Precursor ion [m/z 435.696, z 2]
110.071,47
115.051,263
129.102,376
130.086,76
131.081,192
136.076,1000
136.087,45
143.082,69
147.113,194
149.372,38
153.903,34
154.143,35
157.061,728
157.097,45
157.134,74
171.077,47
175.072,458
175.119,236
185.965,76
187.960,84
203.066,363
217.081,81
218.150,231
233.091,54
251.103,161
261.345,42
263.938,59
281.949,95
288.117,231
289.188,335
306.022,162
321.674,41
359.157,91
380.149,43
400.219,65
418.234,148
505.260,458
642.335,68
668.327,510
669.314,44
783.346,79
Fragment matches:
129.102	y1-H2O
130.086	y1-NH3
136.076	Imm-Y
143.082	AA internal
147.113	y1
175.072	a2
203.066	b2
217.081	SE internal
218.150	y2
233.091	YS-H2O internal
251.103	YS internal
288.117	SEA internal
289.188	y3
359.157	SEAA internal
400.219	y4-H2O
418.234	y4
505.260	y5
668.327	y6
783.346	y7
Best candidate: SDYSEAAK
Confidence: 99%
Monoisotopic mass: 869.3767 Da
Matched intensity: 67%
Bonds covered: 7 of 7
Protein match: DNA-dependent protein kinase catalytic subunit (PRKDC, P78527)
Location: 2963-2970
Order not fixed by the main ion series: none

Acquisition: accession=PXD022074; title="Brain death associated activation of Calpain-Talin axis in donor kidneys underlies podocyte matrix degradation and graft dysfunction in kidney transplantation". Species of origin: Homo sapiens. Conditions of this sample: run type: fraction series; material: kidney cortex biopsy, pooled; fraction: gel slice 03. Proteolysis: trypsin. The spectra were recorded on Q Exactive HF.